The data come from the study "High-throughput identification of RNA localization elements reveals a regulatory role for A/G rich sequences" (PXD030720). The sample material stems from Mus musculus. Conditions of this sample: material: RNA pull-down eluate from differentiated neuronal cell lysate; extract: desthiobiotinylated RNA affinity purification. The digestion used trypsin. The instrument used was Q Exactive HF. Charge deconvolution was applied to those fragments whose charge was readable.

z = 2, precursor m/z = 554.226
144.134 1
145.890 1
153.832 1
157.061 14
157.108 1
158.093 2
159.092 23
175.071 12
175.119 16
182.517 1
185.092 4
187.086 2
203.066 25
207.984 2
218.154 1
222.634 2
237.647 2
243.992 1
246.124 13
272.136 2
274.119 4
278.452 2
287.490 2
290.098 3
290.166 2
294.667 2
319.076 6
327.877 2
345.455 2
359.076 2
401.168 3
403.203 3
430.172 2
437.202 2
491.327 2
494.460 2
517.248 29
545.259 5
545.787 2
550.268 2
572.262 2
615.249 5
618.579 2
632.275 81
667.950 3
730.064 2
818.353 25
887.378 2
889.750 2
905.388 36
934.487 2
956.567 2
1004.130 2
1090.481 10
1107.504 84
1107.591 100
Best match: SDSWDNNNR (confidence 99%)
Mods: none
Elemental formula: C43H62N16O19
Calculated mass: 1106.4377 Da
Intensity explained: 51%
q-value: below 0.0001
Order taken from the database: S1-D2
Matched peaks: [(157.11, "y1-H2O"), (158.09, "y1-NH3"), (159.09, "immonium W"), (175.07, "a2"), (175.12, "y1"), (203.07, "b2"), (246.12, "int SW-CO"), (272.14, "y2-NH3"), (274.12, "int SW"), (290.10, "b3"), (401.17, "y6-NH3^2+"), (403.20, "y3"), (517.25, "y4"), (615.25, "y5-NH3"), (632.28, "y5"), (818.35, "y6"), (887.38, "y7-H2O"), (905.39, "y7")]